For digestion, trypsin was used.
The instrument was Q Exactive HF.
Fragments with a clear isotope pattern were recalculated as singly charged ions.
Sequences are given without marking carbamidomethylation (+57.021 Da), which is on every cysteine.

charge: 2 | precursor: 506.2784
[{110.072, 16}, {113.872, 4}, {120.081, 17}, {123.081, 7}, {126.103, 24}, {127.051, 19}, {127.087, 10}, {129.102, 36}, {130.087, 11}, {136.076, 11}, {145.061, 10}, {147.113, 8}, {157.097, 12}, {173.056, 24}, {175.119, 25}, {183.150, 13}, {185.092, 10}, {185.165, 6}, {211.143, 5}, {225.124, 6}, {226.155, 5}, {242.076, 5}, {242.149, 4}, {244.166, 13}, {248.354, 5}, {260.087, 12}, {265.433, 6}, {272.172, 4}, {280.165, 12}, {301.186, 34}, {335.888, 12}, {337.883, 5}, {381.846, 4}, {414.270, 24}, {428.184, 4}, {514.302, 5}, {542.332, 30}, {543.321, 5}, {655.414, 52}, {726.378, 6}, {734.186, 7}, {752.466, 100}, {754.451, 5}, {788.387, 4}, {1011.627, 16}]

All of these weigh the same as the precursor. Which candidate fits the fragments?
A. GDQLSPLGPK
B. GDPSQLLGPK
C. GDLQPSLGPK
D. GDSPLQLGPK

D - GDSPLQLGPK.

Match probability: 99%
Ions assigned:
mz,ion
129.102,y1-18
130.087,y1-17
145.061,a2
147.113,y1
157.097,int(SP-28)
173.056,b2
183.150,int(PL-28)
185.092,int(SP)
211.143,int(PL)
226.155,y2-18
242.076,b3-18
242.149,int(LQ)
244.166,y2
260.087,b3
301.186,y3
414.270,y4
542.332,y5
655.414,y6
752.466,y7